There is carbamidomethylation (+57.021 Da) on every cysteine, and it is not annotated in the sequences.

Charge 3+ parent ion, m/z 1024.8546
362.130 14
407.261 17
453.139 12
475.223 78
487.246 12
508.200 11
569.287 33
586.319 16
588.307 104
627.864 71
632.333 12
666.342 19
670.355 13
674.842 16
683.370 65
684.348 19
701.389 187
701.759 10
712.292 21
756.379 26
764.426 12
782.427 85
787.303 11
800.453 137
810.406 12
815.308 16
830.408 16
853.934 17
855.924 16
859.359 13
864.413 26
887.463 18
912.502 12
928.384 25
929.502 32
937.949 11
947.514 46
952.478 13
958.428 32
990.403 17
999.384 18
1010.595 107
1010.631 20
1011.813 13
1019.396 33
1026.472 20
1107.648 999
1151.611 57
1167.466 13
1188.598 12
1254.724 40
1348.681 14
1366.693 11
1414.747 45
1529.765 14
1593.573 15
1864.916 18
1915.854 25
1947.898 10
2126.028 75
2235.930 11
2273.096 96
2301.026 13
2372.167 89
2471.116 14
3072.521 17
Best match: TLTGNTIVFGFGGTYECFPPLVLIGNER
Confidence: very strong, 99%
Explained intensity: 78% | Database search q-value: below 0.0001 | Observed mass: 3071.542 Da | Order not fixed by the main ion series: T1-N5, G10-F11, G13-T14, P20-L21, G25-R28
Peak assignments: 475.22 [y4], 1010.60 [y9], 1107.65 [y10], 1254.72 [y11], 627.86 [y11++], 1414.75 [y12], 853.93 [y14++], 1864.92 [y16], 2126.03 [y19], 487.25 [b5], 588.31 [b6], 701.39 [b7], 800.45 [b8], 947.51 [b9], 1151.61 [b11], 1366.69 [b14], 1529.77 [b15], 2273.10 [b21], 2372.17 [b22], 952.48 [y17-H2O++], 683.37 [b7-H2O], 684.35 [b7-NH3], 782.43 [b8-H2O], 929.50 [b9-H2O], 1348.68 [b14-H2O], 1947.90 [b18-H2O]

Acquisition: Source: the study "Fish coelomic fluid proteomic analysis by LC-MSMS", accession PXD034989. Peptides were generated by digestion with trypsin. Acquired on timsTOF Pro.